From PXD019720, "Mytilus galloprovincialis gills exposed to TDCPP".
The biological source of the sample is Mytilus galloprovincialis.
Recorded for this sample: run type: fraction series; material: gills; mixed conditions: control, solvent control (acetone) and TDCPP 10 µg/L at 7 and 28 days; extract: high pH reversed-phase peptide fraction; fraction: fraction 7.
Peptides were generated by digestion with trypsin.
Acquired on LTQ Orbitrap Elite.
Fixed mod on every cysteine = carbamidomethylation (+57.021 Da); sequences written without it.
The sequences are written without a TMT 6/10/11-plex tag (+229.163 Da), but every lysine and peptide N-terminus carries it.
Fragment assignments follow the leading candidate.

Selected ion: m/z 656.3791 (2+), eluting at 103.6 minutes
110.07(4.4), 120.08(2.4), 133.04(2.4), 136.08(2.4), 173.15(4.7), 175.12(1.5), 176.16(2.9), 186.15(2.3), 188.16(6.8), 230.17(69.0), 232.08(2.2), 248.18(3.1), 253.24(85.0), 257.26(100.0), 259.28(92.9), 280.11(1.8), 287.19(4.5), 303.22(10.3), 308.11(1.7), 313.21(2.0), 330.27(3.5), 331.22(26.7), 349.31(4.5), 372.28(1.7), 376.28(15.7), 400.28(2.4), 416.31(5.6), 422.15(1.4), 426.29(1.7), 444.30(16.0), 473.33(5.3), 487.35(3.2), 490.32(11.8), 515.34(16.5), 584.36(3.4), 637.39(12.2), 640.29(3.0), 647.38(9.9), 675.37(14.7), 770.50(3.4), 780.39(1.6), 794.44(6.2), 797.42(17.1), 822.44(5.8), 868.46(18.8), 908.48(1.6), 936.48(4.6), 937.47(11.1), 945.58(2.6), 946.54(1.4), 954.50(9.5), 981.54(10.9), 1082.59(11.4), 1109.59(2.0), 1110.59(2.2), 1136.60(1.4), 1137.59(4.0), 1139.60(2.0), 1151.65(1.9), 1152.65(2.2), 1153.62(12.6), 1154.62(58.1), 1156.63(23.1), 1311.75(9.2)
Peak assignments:
mz,ion
120.08,F immonium
133.04,C(cam) immonium
230.17,whole tag
303.22,a1
331.22,b1
376.28,y1
416.31,a2
422.15,int. CFN
426.29,b2-H2O
444.30,b2
487.35,a3
490.32,y2
515.34,b3
637.39,y3
647.38,prec-H2O++
675.37,b4
780.39,y4-NH3
794.44,a5
797.42,y4
822.44,b5
868.46,y5
908.48,a6
936.48,b6
981.54,y6
1311.75,prec
Peptide: TLACFNK
Match probability: 99%
Chemical formula: C53[13C]8H100N12[15N]2O15S
Calculated monoisotopic mass: 1310.7422 Da
Precursor error: +1.1 ppm
Bond coverage: 6 of 6
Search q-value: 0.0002
Source protein: Prostaglandin-H2 D-isomerase / glutathione transferase (MGAL_10B007051, A0A8B6CQI6)
Position in protein: 128-134
Species: Mytilus galloprovincialis
Observed mass: 1310.744 Da